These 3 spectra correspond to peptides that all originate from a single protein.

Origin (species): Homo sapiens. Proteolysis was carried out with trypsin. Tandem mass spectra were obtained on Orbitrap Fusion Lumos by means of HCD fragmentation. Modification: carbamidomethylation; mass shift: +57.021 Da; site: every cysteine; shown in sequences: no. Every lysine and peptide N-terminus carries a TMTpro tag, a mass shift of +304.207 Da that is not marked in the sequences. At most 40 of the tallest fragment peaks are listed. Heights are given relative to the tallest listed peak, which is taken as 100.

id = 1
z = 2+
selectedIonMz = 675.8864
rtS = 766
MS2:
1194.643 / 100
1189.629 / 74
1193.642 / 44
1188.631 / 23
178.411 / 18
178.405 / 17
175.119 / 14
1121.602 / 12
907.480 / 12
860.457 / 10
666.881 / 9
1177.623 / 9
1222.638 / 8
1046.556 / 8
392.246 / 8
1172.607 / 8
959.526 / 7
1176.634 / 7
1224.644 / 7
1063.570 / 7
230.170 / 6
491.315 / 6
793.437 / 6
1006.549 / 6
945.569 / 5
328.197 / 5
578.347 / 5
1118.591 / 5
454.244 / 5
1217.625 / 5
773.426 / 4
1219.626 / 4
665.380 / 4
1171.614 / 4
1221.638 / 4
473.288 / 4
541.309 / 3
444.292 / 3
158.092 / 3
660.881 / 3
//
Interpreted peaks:
* 175.12 = y1 +R
* 444.29 = y4 +VGL
* 773.43 = y7 +SQN
* 860.46 = y8 +S
* 959.53 = y9 +V
* 392.25 = b1 +S
* 491.32 = b2 +V
* 578.35 = b3 +S
* 665.38 = b4 +S
* 793.44 = b5 +Q
* 907.48 = b6 +N
* 1006.55 = b7 +V
* 1063.57 = b8 +G
* 158.09 = y1-NH3
* 328.20 = y3-NH3
* 541.31 = y5-NH3
* 666.88 = prec-H2O++
Peptide call: SVSSQNVGLR [confident, 99%]

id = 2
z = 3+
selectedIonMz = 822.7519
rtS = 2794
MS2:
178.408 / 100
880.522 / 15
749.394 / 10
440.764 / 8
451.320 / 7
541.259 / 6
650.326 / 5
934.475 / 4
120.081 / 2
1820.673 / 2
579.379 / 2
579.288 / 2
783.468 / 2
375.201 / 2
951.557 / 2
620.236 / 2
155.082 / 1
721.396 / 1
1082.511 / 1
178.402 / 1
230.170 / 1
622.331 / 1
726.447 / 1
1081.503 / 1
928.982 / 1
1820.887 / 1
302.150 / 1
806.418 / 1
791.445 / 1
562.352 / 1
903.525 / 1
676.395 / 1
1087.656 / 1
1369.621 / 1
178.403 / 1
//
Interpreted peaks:
* 451.32 = y1 +K
* 579.38 = y2 +Q
* 726.45 = y3 +F
* 783.47 = y4 +G
* 880.52 = y5 +P
* 440.76 = y5++
* 951.56 = y6 +A
* 579.29 = b2 +CN
* 650.33 = b3 +A
* 749.39 = b4 +V
* 806.42 = b5 +G
* 934.48 = b6 +Q
* 1081.50 = b7 +M[+15.9949]
* 562.35 = y2-NH3
* 622.33 = a3
* 721.40 = a4
* 302.15 = internal PGF
* 120.08 = imm(F)
* 1082.51 = b7 isotope
Peptide call: CNAVGQM[+15.9949]ATDFAPGFQK [confident, 99%]

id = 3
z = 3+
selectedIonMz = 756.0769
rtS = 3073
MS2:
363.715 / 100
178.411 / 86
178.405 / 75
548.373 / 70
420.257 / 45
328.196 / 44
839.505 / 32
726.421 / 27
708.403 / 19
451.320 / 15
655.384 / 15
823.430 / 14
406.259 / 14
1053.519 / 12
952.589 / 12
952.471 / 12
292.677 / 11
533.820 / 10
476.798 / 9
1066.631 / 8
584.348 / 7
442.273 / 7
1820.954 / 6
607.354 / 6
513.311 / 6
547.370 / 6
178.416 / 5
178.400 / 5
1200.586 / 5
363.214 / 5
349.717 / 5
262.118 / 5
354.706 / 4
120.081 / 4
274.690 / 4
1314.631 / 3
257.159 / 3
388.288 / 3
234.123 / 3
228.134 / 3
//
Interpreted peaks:
* 451.32 = y1 +K
* 548.37 = y2 +P
* 274.69 = y2++
* 708.40 = y3 +C
* 354.71 = y3++
* 823.43 = y4 +D
* 952.47 = y5 +E
* 1053.52 = y6 +T
* 1200.59 = y7 +F
* 1314.63 = y8 +N
* 442.27 = b1 +H
* 513.31 = b2 +A
* 257.16 = b2++
* 584.35 = b3 +A
* 292.68 = b3++
* 655.38 = b4 +A
* 328.20 = b4++
* 726.42 = b5 +A
* 363.72 = b5++
* 839.51 = b6 +L
* 420.26 = b6++
* 952.59 = b7 +I
* 476.80 = b7++
* 1066.63 = b8 +N
* 533.82 = b8++
* 607.35 = b9++ +F
* 228.13 = internal IN
* 234.12 = internal NF-CO
* 262.12 = internal NF
* 120.08 = imm(F)
Peptide call: HAAAALINFTEDCPK [confident, 99%]

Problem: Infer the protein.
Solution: Importin-5 (IPO5, O00410).

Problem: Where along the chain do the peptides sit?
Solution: SVSSQNVGLR (139-148), CNAVGQMATDFAPGFQK (420-436), HAAAALINFTEDCPK (461-475).

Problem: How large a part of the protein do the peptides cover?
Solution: The protein has 1097 residues and they cover 42 of them (4%).